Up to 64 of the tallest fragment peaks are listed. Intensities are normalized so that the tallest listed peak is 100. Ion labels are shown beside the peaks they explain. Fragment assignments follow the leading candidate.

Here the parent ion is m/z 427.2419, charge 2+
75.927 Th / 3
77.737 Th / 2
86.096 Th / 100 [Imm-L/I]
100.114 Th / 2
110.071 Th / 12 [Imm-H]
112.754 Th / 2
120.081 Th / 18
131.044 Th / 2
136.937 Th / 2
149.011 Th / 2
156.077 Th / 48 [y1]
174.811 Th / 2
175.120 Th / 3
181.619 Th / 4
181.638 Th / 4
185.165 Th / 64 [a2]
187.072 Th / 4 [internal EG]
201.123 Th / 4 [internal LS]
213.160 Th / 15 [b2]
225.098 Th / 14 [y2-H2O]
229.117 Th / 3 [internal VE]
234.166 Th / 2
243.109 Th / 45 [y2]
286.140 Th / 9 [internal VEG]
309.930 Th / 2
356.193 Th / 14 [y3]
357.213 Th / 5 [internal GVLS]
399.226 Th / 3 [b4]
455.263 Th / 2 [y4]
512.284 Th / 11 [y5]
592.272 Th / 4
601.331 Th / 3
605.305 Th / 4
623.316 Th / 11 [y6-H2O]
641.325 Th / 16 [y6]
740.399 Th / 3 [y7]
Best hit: IVEGVLSH
Confidence in the match: almost certain
PTMs: none
Calculated monoisotopic mass: 852.4705 Da
Share of listed intensity explained: 86%
Bonds covered: 7 of 7
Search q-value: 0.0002
Protein match: ERBB-3 BINDING PROTEIN 1 (EBP1, Q96327)
Protein's organism: Arabidopsis thaliana
Order not fixed by the main ion series: none

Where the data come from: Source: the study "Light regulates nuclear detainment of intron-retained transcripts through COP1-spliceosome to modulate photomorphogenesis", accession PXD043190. Species: Arabidopsis thaliana. Experimental condition: genotype: DCS2 overexpression (YFP tag); treatment: immunoprecipitation bait DCS2 (YFP tag). Digestion was done with trypsin. Setup: Orbitrap Fusion, HCD.